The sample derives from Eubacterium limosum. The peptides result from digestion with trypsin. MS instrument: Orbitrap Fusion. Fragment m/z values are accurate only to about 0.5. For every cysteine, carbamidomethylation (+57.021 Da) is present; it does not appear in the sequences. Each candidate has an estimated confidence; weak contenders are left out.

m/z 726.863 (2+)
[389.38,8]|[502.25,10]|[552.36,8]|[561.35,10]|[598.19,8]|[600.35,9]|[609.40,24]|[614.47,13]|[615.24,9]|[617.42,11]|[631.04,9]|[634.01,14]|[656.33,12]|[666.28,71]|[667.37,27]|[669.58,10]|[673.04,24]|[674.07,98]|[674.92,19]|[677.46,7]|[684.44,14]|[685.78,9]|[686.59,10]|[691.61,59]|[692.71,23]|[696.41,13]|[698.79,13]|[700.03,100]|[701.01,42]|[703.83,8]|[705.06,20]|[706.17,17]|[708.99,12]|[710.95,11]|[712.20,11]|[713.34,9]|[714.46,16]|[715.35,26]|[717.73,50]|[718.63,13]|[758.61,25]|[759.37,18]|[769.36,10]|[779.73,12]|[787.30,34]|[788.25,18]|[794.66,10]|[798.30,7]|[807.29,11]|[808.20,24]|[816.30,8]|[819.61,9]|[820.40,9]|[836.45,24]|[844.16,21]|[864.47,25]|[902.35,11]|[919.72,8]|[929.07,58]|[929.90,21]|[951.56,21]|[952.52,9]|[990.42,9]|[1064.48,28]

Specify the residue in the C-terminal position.
That is arginine (R).

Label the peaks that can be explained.
y3 +TIR = 389.38, y4 +Y = 552.36, y5 +G = 609.40, y6 +G = 666.28, y8 +GI = 836.45, y9 +D = 951.56, y13^2 = 691.61, b5 = 502.25, b7 +DG = 674.07, b8 +I = 787.30, b8-H2O = 769.36, a9 = 816.30, y10 or b11 = 1064.48, p-H2O^2 = 717.73, y6 isotope = 667.37, b7 isotope = 674.92, b8 isotope = 788.25, y9 isotope = 952.52

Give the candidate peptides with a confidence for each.
AGEMLDGIGGYTIR
Confidence: 99%
Lower-ranked matches: -

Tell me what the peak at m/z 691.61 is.
The peak at m/z 691.61 is assigned to y13^2, which represents the last 13 residues (GEMLDGIGGYTIR), charge 2+.

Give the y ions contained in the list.
y3, y4, y5, y6, y8, y9 and y13.

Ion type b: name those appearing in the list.
b5, b7 and b8.

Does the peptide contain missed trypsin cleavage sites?
No, none.